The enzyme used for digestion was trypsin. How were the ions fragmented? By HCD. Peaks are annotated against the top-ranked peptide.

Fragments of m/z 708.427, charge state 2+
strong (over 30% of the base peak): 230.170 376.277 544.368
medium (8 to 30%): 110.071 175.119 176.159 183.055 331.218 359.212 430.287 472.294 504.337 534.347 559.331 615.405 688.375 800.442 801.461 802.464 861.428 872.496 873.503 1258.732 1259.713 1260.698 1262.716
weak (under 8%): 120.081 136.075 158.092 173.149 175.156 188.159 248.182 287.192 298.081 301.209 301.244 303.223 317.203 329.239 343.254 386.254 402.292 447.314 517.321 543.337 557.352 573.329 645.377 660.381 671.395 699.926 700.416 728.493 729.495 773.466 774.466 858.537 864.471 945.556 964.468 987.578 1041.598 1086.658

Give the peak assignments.
376.277 = y(1)+ +K[TMT6plex]; 447.314 = y(2)+ +A; 544.368 = y(3)+ +P; 615.405 = y(4)+ +A; 728.493 = y(5)+ +L; 331.218 = b(1)+ +[TMT6plex]-T; 430.287 = b(2)+ +V; 559.331 = b(3)+ +E; 688.375 = b(4)+ +E; 801.461 = b(5)+ +L; 872.496 = b(6)+ +A; 303.223 = a(1)+; 402.292 = a(2)+; 660.381 = a(4)+; 773.466 = a(5)+; 699.926 = precursor-NH3++; 230.170 = intact tag

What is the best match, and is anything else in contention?
  [TMT6plex]-TVEELAPAK[TMT6plex]	0.99

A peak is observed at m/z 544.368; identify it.
At m/z 544.368: y(3)+, corresponding to the last 3 residues (PAK), charge 1+.

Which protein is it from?
MKIAA0670 protein (Acin1, Q80TU6, Mus musculus), residues 472 to 480.

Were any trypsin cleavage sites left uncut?
None present.

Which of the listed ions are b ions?
b1, b2, b3, b4, b5 and b6.